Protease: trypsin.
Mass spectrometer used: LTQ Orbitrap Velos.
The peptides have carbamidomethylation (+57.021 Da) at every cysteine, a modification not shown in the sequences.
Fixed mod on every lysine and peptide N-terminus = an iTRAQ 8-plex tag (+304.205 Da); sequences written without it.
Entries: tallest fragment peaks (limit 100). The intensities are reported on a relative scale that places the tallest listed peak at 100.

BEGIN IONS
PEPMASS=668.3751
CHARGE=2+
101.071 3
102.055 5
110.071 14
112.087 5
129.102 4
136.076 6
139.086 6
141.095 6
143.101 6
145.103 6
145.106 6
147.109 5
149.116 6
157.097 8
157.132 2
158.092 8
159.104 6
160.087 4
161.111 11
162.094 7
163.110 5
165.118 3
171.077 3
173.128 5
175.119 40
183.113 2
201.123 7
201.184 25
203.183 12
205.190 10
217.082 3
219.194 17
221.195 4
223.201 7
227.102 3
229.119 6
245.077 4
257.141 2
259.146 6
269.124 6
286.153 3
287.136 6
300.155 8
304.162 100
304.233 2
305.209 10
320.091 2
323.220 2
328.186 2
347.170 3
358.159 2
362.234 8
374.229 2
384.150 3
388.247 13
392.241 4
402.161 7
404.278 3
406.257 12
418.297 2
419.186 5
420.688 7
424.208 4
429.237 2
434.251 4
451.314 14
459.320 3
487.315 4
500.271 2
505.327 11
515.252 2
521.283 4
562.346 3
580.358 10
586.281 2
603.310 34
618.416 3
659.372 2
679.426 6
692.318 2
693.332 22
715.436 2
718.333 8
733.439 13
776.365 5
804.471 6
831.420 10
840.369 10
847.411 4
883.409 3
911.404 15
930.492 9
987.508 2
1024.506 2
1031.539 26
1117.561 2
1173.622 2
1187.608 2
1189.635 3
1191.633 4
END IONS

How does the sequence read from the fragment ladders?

Taking the precursor at m/z 668.3751 with its charge of 2+, we get a neutral mass of 1334.736 Da.

Reading from the C-terminal end, the y series starts at water plus a proton (19.018):
y1 175.119: +156.101 = R
y2 304.162: +129.043 = E
y3 419.186: +115.024 = D
y5 603.310: +184.124 = possibly A + L/I
y6 718.333: +115.023 = D
y7 831.420: +113.087 = L/I
y8 930.492: +99.072 = V
Gap between the last y ion and the whole peptide (MH+): 405.25 = T with the terminal +304.21

b ladder, starting at 1.007 for a proton, read from the N-terminus:
b1 406.257: +405.250 = T with the terminal +304.21
b2 505.327: +99.070 = V
b3 618.416: +113.089 = L/I
b4 733.439: +115.023 = D
b5 804.471: +71.032 = A

Across the two ladders, b 804.471 to the complement of y 419.186: 113.09 = L/I

The assignment is TVLDAIDER, and calculation gives its mass as 1334.735 Da. Note that the steps do not separate L from I.

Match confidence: confident, 99%
Fragment annotation: {"175.119": "y1", "304.162": "y2", "419.186": "y3", "603.310": "y5", "718.333": "y6", "831.420": "y7", "930.492": "y8", "406.257": "b1", "505.327": "b2", "618.416": "b3", "733.439": "b4", "804.471": "b5", "158.092": "y1-NH3", "286.153": "y2-H2O", "287.136": "y2-NH3", "402.161": "y3-NH3", "515.252": "y4-NH3", "586.281": "y5-NH3", "487.315": "b2-H2O", "715.436": "b4-H2O", "659.372": "parent-H2O^2", "300.155": "LDA internal", "328.186": "VLD internal", "358.159": "IDE internal", "102.055": "imm. E", "112.087": "imm. R-NH3"}